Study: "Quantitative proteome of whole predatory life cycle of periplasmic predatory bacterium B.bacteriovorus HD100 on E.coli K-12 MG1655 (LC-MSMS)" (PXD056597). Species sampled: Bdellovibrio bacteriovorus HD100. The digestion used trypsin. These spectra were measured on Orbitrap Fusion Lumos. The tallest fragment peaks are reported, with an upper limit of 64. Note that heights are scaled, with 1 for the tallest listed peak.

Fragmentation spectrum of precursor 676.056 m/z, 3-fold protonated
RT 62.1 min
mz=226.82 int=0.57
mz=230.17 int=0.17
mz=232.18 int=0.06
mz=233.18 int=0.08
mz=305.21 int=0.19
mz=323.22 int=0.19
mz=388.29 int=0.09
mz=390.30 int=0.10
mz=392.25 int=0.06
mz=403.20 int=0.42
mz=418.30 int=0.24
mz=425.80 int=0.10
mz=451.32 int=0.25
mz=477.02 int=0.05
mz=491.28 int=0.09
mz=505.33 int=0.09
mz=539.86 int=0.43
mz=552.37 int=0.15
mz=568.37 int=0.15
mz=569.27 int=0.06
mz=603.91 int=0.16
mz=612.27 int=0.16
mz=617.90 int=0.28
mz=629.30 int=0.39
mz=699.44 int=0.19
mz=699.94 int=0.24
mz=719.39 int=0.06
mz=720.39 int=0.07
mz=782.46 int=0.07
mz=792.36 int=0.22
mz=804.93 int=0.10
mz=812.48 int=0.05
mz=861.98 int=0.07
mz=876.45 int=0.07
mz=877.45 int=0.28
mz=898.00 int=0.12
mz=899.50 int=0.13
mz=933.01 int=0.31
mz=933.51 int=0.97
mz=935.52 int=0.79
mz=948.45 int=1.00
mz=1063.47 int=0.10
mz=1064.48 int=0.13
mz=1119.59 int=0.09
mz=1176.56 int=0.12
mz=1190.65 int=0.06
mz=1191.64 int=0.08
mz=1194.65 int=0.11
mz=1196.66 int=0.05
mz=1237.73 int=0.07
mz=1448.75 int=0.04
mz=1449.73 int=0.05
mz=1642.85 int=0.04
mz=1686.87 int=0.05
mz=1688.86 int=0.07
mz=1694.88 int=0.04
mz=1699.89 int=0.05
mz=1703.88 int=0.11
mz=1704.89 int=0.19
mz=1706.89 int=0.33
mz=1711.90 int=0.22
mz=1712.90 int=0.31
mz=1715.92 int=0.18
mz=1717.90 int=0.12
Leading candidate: [TMTpro]-LK[TMTpro]LDGVYPEGGNR - 99%
PTMs: a TMTpro tag on the N-terminus and a TMTpro tag on K2; Molecular formula: C78[13C]14H150N20[15N]4O26; Calculated mass: 2025.1504 Da; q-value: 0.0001; Protein: Probable membrane transporter protein (Bd2161, Q6ML59); Location: 133-145; Taxon: Bdellovibrio bacteriovorus; Order taken from the database: P8-E9, G10-R13
Peak assignments:
403.20  y4
629.30  y6 +PE
792.36  y7 +Y
948.45  y9 +GV
1063.47  y10 +D
1176.56  y11 +L
804.93  y12++ +K[TMTpro]
418.30  b1 +[TMTpro]-L
425.80  b2++ +K[TMTpro]
539.86  b4++ +LD
568.37  b5++ +G
617.90  b6++ +V
699.44  b7++ +Y
812.48  b9++ +PE
612.27  y6-NH3
390.30  a1
305.21  cleaved tag
699.94  b7++ iso1